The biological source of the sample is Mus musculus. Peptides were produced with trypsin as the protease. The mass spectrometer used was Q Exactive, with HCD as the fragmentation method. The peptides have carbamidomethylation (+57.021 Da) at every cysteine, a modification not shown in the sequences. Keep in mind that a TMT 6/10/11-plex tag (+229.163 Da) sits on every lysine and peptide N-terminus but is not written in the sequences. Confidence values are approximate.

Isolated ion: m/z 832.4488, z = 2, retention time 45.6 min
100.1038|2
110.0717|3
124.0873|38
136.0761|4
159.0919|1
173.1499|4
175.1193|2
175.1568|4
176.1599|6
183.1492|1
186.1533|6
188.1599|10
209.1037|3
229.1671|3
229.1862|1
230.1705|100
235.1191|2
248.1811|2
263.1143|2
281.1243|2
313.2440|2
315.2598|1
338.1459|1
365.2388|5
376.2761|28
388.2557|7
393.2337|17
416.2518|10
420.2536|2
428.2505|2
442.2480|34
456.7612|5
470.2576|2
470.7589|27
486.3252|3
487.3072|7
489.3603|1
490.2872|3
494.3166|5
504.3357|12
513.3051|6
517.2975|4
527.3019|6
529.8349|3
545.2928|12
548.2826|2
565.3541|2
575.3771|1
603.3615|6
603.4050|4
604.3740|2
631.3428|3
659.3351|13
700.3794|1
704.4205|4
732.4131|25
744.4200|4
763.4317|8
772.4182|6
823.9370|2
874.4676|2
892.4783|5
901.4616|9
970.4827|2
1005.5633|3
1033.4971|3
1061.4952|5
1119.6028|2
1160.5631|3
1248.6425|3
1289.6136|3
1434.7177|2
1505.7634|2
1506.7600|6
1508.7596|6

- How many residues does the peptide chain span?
  It contains 9 residues.

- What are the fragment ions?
  y1	376.2761
y2	504.3357
y3	603.4050
y4	763.4317
y5	892.4783
y6	1005.5633
y7	1119.6028
y8	1248.6425
b1	416.2518
b2	545.2928
b3	659.3351
b4	772.4182
b5	901.4616
b6	1061.4952
b7	1160.5631
y2-H2O	486.3252
y2-NH3	487.3072
y5-H2O	874.4676
a1	388.2557
a2	517.2975
a3	631.3428
a4	744.4200
a6	1033.4971
precursor-NH3 2+	823.9370
imm W	159.0919
whole tag	230.1705

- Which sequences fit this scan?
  {"WENLECVQK": "firm"}

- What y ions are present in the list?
  y1, y2, y3, y4, y5, y6, y7 and y8.

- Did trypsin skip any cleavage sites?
  No, none.

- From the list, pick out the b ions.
  b1, b2, b3, b4, b5, b6 and b7.

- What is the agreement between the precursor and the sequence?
  Computed m/z 832.4475, giving +1.5 ppm error.